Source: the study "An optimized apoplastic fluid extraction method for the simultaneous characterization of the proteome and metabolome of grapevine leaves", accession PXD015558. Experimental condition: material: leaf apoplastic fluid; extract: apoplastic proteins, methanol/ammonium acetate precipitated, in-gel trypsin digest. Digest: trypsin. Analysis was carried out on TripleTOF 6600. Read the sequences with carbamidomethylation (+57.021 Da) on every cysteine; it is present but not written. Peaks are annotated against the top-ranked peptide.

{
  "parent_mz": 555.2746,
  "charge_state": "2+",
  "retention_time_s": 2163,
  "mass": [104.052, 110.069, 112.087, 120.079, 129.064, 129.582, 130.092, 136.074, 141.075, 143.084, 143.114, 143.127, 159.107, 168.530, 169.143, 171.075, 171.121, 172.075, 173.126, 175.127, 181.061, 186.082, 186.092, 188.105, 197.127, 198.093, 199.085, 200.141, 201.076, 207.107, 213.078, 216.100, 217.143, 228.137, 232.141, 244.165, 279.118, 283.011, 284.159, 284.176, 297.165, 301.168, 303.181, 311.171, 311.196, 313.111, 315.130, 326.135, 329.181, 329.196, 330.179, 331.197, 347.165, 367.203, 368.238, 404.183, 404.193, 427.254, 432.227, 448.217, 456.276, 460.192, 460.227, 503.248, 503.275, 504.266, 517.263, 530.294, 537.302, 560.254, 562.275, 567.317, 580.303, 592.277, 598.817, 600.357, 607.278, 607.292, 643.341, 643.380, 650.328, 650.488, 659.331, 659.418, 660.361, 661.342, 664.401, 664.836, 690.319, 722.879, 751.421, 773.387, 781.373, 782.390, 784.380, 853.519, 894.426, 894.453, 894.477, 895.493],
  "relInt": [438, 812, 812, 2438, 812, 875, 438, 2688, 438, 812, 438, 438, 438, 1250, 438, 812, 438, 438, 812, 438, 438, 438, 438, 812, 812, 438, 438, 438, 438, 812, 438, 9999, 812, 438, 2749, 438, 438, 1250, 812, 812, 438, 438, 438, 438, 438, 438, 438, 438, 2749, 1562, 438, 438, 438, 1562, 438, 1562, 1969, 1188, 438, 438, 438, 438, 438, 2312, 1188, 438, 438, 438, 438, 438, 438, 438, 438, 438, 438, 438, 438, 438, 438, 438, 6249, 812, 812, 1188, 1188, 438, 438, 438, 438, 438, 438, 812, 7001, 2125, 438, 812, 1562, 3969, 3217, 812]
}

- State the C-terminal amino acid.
  It is arginine (R).

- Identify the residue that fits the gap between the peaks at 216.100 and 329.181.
  A gap of 113.081 fits leucine or isoleucine (L/I), residue mass 113.084.

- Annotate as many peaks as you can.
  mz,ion
104.052,Imm-M
112.087,Imm-R-NH3
120.079,Imm-F
188.105,a2
198.093,b2-H2O
200.141,internal NI-CO
216.100,b2
228.137,internal NI
232.141,y2
279.118,internal MF
311.171,b3-H2O
329.181,b3
330.179,b3 M+1
347.165,y3
404.193,y4
432.227,a4
460.227,b4
503.248,y5
607.292,b5
650.328,y6
781.373,y7
894.453,y8

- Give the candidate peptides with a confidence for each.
  TNIMFVGDGR
How sure: very high, 99%

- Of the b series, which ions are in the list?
  b2, b3, b4 and b5.